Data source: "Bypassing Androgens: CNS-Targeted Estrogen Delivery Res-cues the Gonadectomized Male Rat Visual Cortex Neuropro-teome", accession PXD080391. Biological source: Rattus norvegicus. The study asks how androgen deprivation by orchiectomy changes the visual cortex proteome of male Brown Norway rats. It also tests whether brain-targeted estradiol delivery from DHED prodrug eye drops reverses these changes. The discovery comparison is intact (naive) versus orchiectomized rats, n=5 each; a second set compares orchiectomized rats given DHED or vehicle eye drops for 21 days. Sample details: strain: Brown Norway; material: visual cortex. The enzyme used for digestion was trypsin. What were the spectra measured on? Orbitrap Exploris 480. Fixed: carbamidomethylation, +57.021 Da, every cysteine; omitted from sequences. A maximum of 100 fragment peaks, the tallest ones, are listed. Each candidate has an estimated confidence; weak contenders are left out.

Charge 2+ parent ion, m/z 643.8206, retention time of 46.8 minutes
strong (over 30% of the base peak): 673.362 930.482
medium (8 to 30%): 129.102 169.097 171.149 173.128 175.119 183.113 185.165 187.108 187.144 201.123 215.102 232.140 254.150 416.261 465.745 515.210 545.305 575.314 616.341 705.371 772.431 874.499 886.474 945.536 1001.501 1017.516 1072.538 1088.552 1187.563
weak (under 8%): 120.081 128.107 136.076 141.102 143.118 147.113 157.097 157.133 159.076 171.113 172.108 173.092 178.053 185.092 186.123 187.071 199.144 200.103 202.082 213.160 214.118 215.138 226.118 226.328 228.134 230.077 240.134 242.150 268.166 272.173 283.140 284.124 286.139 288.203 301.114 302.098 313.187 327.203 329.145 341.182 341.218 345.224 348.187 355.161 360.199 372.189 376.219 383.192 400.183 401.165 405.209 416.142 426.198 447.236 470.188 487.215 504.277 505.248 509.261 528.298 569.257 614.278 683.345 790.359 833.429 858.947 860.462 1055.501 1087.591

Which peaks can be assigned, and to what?
y1 +R: 175.119
y2 +G: 232.140
y3 +L: 345.224
y4 +A: 416.261
y5 +E: 545.305
y6 +A: 616.341
y7 +G: 673.362
y8 +V: 772.431
y9 +N: 886.474
y10 +D: 1001.501
y11 +A: 1072.538
y12 +N[Deamidated]: 1187.563
b2 +VN[Deamidated]: 215.102
b3 +A: 286.139
b4 +D: 401.165
b5 +N: 515.210
b6 +V: 614.278
b11: 1055.501
a2: 187.108
a5: 487.215
internal-VGA: 228.134
internal-ALG: 242.150
internal-ADN: 301.114
internal-N[Deamidated]AD: 302.098
internal-DNV: 329.145
internal-ADNV: 400.183
internal-N[Deamidated]ADN: 416.142

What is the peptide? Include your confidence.
VN[Deamidated]ADNVGAEALGR (99%)

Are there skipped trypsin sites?
Zero.

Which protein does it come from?
Hemoglobin subunit beta-2 (P11517), residues 19 to 31.

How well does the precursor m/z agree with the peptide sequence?
The error is +0.3 ppm relative to the theoretical m/z of 643.8204.